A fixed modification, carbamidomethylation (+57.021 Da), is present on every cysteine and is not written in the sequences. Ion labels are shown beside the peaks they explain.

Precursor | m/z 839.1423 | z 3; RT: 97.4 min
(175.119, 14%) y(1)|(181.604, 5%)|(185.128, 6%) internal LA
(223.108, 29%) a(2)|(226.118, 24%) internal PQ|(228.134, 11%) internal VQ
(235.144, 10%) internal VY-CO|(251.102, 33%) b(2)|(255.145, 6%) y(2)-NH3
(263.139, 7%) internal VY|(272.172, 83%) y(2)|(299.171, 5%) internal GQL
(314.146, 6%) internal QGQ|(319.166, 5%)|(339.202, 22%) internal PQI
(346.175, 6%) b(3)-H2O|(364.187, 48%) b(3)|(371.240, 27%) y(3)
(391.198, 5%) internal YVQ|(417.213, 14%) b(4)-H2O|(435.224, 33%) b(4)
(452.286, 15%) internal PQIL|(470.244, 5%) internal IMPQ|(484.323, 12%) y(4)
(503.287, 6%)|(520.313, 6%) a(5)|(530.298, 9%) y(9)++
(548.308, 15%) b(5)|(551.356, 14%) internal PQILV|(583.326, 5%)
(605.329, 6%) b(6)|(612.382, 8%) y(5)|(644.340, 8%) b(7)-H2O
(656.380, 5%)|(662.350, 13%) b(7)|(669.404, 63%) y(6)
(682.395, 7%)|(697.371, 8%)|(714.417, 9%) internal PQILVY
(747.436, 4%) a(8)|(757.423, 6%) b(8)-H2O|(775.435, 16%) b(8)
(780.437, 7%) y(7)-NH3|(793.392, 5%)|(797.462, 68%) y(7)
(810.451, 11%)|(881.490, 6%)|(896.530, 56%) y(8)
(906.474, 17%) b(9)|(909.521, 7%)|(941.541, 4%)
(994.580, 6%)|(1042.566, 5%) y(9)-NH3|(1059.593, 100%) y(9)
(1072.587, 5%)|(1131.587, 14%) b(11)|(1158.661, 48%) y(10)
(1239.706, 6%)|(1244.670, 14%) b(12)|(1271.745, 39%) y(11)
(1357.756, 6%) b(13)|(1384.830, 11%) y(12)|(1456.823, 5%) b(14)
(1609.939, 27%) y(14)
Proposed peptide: SYLALGGIMPQILVYVQGQLVPR - secure
Elemental formula: C117H191N29O30S | Theoretical neutral mass: 2514.4032 Da | Intensity explained: 92% | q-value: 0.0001 | Source protein: EG:8D8.1 protein (fs(1)N, O76904) | Protein positions: 379-401 | Order not shown by the fragments: S1-Y2, P10-Q11

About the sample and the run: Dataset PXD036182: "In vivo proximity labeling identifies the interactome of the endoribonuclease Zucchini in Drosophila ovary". Sample from Drosophila melanogaster. The sample: material: ovary; genotype: transgenic Zucchini-TurboID; treatment: bait: Zucchini-TurboID; extract: streptavidin-enriched biotinylated peptides. Protease: trypsin. The mass spectrometer used was Orbitrap Eclipse, with HCD as the fragmentation method.